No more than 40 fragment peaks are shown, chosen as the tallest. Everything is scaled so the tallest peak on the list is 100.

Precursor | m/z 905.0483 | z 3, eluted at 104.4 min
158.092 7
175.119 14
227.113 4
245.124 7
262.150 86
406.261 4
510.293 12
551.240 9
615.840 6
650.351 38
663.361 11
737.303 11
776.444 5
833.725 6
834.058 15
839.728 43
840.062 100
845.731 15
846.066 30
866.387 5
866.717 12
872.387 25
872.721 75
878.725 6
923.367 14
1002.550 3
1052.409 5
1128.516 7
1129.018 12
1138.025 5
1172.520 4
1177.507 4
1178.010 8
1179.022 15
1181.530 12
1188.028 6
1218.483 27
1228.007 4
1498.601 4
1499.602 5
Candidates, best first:
- (+304.21)-TQEISRPNS(+79.97)PS(+79.97)EGEGESSDSR 0.99
Formula: C95[13C]7H168N30[15N]2O50P2
Monoisotopic mass: 2712.1238 Da
Intensity explained: 54%
Cleavages seen: 11 of 20
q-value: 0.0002
Precursor neutral mass: 2712.123 Da
Stretches of unproven order: Q2-E3, S5-R6, P7-N8, S9-S11, G13-E14, G15-E16, S17-D19
Peak labels:
158.092 7 y1-17
175.119 14 y1
227.113 4 ?
245.124 7 y2-17
262.150 86 y2
406.261 4 b1
510.293 12 b6^2
551.240 9 y5
615.840 6 b8^2
650.351 38 b9-98^2
663.361 11 b3
737.303 11 y7
776.444 5 b4
833.725 6 ?
834.058 15 ?
839.728 43 ?
840.062 100 ?
845.731 15 ?
846.066 30 ?
866.387 5 ?
866.717 12 ?
872.387 25 p-98^3
872.721 75 p-98^3 13C
878.725 6 ?
923.367 14 y9
1002.550 3 b6-17
1052.409 5 y10
1128.516 7 ?
1129.018 12 ?
1138.025 5 ?
1172.520 4 ?
1177.507 4 b19-98^2
1178.010 8 b19-98^2 13C
1179.022 15 ?
1181.530 12 ?
1188.028 6 ?
1218.483 27 y12-98
1228.007 4 ?
1498.601 4 ?
1499.602 5 ?

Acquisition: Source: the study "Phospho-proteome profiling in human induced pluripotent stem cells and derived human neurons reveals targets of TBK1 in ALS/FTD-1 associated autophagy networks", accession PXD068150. Biological source: Homo sapiens. The sample: method: TMTpro 18-plex, Orbitrap HCD MS2. The protein sample was treated with trypsin for digestion. Fragmentation method: HCD.